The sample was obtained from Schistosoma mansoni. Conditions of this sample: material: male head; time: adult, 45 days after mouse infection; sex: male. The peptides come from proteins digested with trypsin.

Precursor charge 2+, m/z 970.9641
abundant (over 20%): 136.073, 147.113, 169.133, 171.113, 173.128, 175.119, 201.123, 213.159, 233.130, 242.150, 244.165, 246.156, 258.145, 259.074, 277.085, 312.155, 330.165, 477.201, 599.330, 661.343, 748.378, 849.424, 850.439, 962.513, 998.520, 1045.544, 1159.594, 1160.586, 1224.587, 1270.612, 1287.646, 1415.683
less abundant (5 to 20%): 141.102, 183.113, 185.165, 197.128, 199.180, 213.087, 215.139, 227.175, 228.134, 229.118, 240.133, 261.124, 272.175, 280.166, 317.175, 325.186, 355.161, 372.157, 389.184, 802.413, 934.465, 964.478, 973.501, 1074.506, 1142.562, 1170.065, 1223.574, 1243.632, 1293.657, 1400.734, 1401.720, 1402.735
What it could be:
1. TVEM[Oxidation]LQNM[Oxidation]ITSGMNIAR - secure
Mods: oxidation on M4 and oxidation on M8 | Molecular formula: C78H137N23O28S3 | Bond coverage: 10 of 16 | Organism: Schistosoma mansoni | Precursor neutral mass: 1939.914 Da
Peaks accounted for:
173.128,a_2
175.119,y_1
183.113,b_2-H2O
201.123,b_2
246.156,y_2
312.155,b_3-H2O
330.165,b_3
389.184,internal M[Oxidation]LQ
477.201,b_4
661.343,y_6
748.378,y_7
849.424,y_8
962.513,y_9
1045.544,y_10-CH4SO
1074.506,b_9-H2O
1159.594,y_11-CH4SO
1223.574,y_11
1287.646,y_12-CH4SO
1400.734,y_13-CH4SO